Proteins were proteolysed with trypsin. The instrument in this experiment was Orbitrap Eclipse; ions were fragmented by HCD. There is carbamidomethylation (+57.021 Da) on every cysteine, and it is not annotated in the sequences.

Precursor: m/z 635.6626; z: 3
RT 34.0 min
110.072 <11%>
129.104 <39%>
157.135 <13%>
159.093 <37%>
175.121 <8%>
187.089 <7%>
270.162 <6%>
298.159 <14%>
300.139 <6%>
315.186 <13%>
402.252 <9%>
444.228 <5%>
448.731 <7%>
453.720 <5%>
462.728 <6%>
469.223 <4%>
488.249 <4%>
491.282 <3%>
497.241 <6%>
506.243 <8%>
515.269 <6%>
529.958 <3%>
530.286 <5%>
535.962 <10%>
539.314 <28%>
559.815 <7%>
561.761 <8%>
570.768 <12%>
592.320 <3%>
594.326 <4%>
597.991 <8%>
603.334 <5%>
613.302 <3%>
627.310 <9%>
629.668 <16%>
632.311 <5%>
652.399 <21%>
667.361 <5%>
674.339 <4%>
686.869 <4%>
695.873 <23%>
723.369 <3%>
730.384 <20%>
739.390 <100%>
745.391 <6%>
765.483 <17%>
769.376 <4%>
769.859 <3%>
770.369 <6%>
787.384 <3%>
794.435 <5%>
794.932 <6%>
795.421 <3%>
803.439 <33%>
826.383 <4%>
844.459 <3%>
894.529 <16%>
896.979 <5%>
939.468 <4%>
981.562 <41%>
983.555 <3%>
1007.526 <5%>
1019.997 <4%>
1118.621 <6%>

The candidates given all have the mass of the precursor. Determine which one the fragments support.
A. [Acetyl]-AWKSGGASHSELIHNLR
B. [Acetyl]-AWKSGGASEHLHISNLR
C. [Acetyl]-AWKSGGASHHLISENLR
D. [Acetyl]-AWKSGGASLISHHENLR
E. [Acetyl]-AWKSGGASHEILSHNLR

A; [Acetyl]-AWKSGGASHSELIHNLR. Count of matched b and y ions: 22 for A, 12 for B, 15 for C, 12 for D and 16 for E.

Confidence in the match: 0.99
Peaks accounted for:
175.121 y1
402.252 y3
539.314 y4
270.162 y4^2
652.399 y5
765.483 y6
894.529 y7
981.562 y8
491.282 y8^2
1118.621 y9
559.815 y9^2
603.334 y10^2
667.361 y12^2
695.873 y13^2
739.390 y14^2
803.439 y15^2
535.962 y15^3
597.991 y16^3
300.139 b2
515.269 b4
787.384 b8
462.728 b9^2
506.243 b10^2
570.768 b11^2
627.310 b12^2
594.326 y10-18^2
686.869 y13-18^2
730.384 y14-18^2
794.435 y15-18^2
794.932 y15-17^2
769.376 b8-18
453.720 b9-18^2
497.241 b10-18^2
561.761 b11-18^2
629.668 parent-18^3
315.186 int(WK)
110.072 imm. H
159.093 imm. W